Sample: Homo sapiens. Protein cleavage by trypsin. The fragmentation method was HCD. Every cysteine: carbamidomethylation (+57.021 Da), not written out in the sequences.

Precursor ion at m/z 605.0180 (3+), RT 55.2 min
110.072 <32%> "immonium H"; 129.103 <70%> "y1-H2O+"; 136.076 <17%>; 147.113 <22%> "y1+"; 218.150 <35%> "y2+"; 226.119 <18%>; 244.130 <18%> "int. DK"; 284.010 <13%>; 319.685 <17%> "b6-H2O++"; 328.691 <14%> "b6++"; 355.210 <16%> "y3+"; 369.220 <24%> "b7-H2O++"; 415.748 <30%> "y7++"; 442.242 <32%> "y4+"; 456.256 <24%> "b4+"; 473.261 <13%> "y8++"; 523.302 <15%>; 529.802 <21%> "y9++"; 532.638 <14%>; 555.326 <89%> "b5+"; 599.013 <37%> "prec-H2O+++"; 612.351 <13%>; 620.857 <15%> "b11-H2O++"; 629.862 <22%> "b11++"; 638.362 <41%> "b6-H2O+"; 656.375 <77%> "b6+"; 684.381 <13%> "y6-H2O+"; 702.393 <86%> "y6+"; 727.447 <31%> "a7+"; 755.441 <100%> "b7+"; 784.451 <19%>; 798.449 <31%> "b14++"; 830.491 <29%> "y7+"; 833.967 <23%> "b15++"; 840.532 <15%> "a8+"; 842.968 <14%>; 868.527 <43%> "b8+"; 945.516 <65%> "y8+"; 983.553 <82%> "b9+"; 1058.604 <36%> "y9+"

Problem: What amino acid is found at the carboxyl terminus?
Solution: Lysine (K).

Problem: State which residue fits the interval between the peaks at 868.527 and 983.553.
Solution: The spacing of 115.026 matches aspartate (D), whose residue mass is 115.027.

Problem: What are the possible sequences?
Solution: {"RGELVTVLDKFLSHAK": 0.99}

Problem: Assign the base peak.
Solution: m/z 755.441 is labelled b7+, which refers to the first 7 residues (RGELVTV), charge 1+.

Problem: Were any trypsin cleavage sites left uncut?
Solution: 2, located after R1 and K10.

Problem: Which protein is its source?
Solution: Long-chain fatty acid transport protein 6 (SLC27A6, Q9Y2P4), residues 50 to 65.